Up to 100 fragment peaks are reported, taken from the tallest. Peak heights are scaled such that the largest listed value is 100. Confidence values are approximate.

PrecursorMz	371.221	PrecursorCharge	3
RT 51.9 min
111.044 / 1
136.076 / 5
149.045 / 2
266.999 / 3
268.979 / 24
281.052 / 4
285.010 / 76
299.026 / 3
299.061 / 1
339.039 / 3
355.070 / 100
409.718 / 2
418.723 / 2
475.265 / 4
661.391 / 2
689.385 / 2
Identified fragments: none
Proposed peptide: ALRADDPLLK (60%) / none of these (40%)
Measured neutral mass: 1110.641 Da

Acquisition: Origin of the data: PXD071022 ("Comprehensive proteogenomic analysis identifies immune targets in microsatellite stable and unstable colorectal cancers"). Origin (species): Homo sapiens. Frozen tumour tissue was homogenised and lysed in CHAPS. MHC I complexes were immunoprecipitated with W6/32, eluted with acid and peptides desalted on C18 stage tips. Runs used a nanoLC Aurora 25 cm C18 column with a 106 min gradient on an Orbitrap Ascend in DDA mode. Recorded for this sample: material: primary tumor tissue (colon); clinical group: colorectal adenocarcinoma; extract: HLA class I peptides (W6/32 immunoprecipitation). Enzyme field: none; sample not digested. The spectra were recorded on Orbitrap Ascend.